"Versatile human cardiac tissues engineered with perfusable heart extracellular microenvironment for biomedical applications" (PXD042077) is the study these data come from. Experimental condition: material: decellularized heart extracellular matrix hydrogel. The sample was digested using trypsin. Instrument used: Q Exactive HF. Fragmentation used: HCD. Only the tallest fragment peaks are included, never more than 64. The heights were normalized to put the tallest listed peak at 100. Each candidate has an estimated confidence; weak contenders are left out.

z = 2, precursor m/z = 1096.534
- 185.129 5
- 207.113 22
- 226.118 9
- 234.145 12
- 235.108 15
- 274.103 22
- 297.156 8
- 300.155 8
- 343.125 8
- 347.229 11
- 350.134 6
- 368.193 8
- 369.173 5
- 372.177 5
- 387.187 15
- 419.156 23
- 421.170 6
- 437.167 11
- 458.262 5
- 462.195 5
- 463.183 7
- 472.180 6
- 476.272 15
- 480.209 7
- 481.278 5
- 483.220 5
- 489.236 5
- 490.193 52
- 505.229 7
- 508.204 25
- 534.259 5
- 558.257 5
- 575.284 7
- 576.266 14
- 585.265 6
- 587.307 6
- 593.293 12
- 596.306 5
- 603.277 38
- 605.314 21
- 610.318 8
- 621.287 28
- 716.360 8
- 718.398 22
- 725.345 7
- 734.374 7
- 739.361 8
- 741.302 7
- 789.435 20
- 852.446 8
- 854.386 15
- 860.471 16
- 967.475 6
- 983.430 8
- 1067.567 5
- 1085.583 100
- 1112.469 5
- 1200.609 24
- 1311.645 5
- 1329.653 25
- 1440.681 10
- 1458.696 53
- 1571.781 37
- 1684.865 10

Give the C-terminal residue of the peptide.
Lysine (K).

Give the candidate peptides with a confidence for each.
SFSDALIEEDPQAALEELSK
ID confidence: 0.98

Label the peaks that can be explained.
ion	m/z
int. AL	185.129
a2	207.113
int. PQ	226.118
y2	234.145
b2	235.108
int. SDA	274.103
int. PQA	297.156
int. DAL	300.155
y3	347.229
int. FSD	350.134
int. PQAA	368.193
int. IEE	372.177
int. SDAL	387.187
b4-H2O	419.156
int. FSDA	421.170
b4	437.167
y4-H2O	458.262
y4	476.272
a5	480.209
int. PQAAL	481.278
b5-H2O	490.193
b5	508.204
y5-H2O	587.307
a6	593.293
b6-H2O	603.277
y5	605.314
int. PQAALE	610.318
b6	621.287
b7-H2O	716.360
y6	718.398
b7	734.374
y7	789.435
y8	860.471
y10-H2O	1067.567
y10	1085.583
y11	1200.609
y12-H2O	1311.645
y12	1329.653
y13-H2O	1440.681
y13	1458.696
y14	1571.781
y15	1684.865